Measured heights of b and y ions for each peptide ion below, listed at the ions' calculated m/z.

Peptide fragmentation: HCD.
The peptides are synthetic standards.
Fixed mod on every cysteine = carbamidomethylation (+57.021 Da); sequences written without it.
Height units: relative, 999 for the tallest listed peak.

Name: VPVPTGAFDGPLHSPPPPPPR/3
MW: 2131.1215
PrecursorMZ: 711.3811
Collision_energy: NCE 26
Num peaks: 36
175.12 10 y1
197.13 500 b2
282.17 40 y5++
296.20 300 b3
330.70 50 y6++
369.22 10 y3
379.22 380 y7++
393.25 10 b4
422.74 20 y8++
466.28 30 y4
491.27 40 y9++
563.33 80 y5
596.34 10 y11++
622.36 20 b7
624.85 170 y12++
644.84 120 b13++
660.38 120 y6
682.36 20 y13++
688.35 240 b14++
736.88 30 b15++
755.89 30 y14++
757.44 470 y7
785.41 20 b16++
791.41 20 y15++
819.92 80 y16++
844.47 180 y8
870.45 70 y17++
884.45 80 b9
918.97 999 y18++
941.47 20 b10
968.51 140 y19++
981.53 30 y9
1017.03 20 y20++
1151.61 40 b12
1248.68 30 y12
1375.70 70 b14

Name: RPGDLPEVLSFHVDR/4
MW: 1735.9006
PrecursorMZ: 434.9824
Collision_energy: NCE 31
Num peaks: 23
175.12 100 y1
254.16 30 b2
263.64 110 y4++
290.15 50 y2
311.18 20 b3
318.68 20 b6++
337.17 50 y5++
380.69 100 y6++
389.21 140 y3
400.21 140 y10+++
426.21 999 b4
437.23 130 y7++
486.77 70 y8++
526.27 170 y4
539.29 370 b5
551.29 50 y9++
599.81 40 y10++
673.34 100 y5
760.37 250 y6
765.39 60 b7
873.46 150 y7
972.53 50 y8
1101.57 20 y9

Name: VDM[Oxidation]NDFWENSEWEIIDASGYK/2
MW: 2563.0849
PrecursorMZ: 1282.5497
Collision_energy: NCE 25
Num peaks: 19
367.20 222 y3
454.23 370 y4
476.18 111 b4
525.27 148 y5
591.21 185 b5
640.29 999 y6
738.28 407 b6
753.38 777 y7
866.46 444 y8
924.36 333 b7
995.50 444 y9
1053.40 148 b8
1181.58 555 y10
1383.52 148 b11
1397.66 555 y12
1511.70 555 y13
1640.74 740 y14
1826.82 518 y15
1973.89 185 y16

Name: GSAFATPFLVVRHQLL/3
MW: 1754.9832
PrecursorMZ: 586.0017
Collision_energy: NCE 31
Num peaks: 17
132.10 20 y1
145.06 120 b2
216.10 70 b3
245.19 30 y2
510.30 60 y4
562.85 80 y9++
611.38 999 y10++
661.90 450 y11++
666.40 120 y5
697.42 490 y12++
765.47 180 y6
770.95 340 y13++
806.47 100 y14++
864.54 190 y7
977.63 170 y8
1124.69 60 y9
1221.75 220 y10

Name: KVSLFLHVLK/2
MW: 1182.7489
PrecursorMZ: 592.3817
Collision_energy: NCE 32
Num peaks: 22
147.11 288 y1
228.17 152 b2
260.20 271 y2
315.20 34 b3
359.27 119 y3
413.25 373 b7++
428.29 34 b4
462.79 152 b8++
478.80 17 y8++
496.32 169 y4
519.33 17 b9++
528.33 68 y9++
575.36 34 b5
609.41 136 y5
688.44 136 b6
756.48 237 y6
825.50 169 b7
869.56 85 y7
924.57 152 b8
956.59 999 y8
1037.65 102 b9
1055.66 322 y9

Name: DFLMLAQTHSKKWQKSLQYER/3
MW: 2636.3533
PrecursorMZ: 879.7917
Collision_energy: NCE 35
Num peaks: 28
175.12 220 y1
263.10 999 b2
304.16 30 y2
376.19 779 b3
462.25 20 y7++
467.22 60 y3
507.23 140 b4
595.28 60 y4
619.32 40 y9++
620.31 50 b5
683.37 40 y10++
691.35 20 b6
708.37 70 y5
747.41 30 y11++
790.93 80 y12++
795.40 250 y6
859.46 140 y13++
909.98 100 y14++
923.49 180 y7
965.50 90 b16++
974.01 60 y15++
1009.53 260 y16++
1051.55 130 y8
1066.07 200 y17++
1131.59 160 y18++
1188.14 50 y19++
1237.63 120 y9
1365.73 50 y10

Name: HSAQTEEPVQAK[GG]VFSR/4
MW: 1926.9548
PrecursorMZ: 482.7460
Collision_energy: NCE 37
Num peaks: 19
175.12 589 y1
212.60 50 b4++
225.10 689 b2
262.15 350 y2
296.14 470 b3
409.22 999 y3
411.24 100 y6++
424.19 589 b4
475.26 60 y7++
508.29 959 y4
525.24 280 b5
573.32 260 y9++
654.28 320 b6
750.43 539 y5
783.33 160 b7
821.46 739 y6
949.52 889 y7
1048.59 300 y8
1145.64 80 y9